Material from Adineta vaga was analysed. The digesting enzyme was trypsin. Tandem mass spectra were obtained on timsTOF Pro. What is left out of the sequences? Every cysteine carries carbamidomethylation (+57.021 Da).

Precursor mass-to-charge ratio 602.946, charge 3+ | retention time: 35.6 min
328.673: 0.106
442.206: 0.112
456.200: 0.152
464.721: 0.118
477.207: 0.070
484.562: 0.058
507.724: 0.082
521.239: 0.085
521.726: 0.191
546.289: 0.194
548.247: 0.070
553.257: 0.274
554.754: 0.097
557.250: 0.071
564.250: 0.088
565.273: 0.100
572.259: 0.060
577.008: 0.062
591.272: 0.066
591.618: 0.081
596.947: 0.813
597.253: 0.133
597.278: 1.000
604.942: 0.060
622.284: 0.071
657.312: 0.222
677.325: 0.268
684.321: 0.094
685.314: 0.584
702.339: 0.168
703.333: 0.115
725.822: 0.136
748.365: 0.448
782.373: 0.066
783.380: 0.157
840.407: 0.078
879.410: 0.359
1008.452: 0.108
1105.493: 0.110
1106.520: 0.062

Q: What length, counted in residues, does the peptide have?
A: It has 15 residues.

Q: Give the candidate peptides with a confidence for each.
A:
1. QDIHAHPEMAMEEIR (99%)

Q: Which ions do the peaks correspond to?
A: b8-NH3 2+ 456.200 | b8 2+ 464.721 | b4-NH3 477.207 | b9-H2O 2+ 521.239 | b9-NH3 2+ 521.726 | y4 546.289 | b5-NH3 548.247 | y9 2+ 553.257 | b10-NH3 2+ 557.250 | b5 565.273 | prec-H2O 3+ 596.947 | prec-NH3 3+ 597.278 | y11 2+ 657.312 | y5 677.325 | b6-H2O 684.321 | b6-NH3 685.314 | b6 702.339 | y12 2+ 725.822 | y6 748.365 | y13 2+ 782.373 | y7 879.410 | y8 1008.452 | y9 1105.493

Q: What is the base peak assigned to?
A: The peak at m/z 597.278 is assigned to prec-NH3 3+, which represents the whole peptide after loss of ammonia.